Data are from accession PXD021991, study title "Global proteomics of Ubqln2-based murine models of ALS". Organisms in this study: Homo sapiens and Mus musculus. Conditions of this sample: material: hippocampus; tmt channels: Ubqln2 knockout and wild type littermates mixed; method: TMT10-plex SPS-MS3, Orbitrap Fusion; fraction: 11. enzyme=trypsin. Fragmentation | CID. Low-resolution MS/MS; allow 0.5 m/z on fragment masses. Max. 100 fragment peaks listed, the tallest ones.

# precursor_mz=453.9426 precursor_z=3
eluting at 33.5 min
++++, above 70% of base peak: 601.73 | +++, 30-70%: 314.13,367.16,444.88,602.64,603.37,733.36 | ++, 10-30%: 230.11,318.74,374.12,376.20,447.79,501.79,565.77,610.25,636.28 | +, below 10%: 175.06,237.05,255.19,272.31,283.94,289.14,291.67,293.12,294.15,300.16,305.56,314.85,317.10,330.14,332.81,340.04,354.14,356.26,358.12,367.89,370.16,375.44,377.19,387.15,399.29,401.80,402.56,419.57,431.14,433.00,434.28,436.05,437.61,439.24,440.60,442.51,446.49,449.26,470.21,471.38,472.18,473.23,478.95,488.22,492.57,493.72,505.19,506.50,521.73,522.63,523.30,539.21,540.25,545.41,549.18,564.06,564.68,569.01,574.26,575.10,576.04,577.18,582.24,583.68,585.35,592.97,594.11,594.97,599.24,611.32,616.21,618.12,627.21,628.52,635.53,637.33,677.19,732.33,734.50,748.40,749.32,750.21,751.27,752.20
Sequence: (+229.16)-SGPRPPYK(+229.16) 99%
Formula: C57[13C]8H104N14[15N]2O15 | Bonds covered: 6 of 7 | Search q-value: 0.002 | Protein: Brain-enriched guanylate kinase-associated protein (Begain, Q68EF6) | Location: 216-223 | Order not shown by the fragments: P3-R4
Fragment assignments: 376.20 y1; 539.21 y2; 636.28 y3; 318.74 y3²⁺; 733.36 y4; 367.16 y4²⁺; 317.10 b1; 374.12 b2; 627.21 b4; 314.13 b4²⁺; 610.25 b4-NH3; 354.14 b5-NH3²⁺ or b5-H2O²⁺; 377.19 y1 M+1; 540.25 y2 M+1; 611.32 b4-NH3 M+1; 637.33 y3 M+1; 734.50 y4 M+1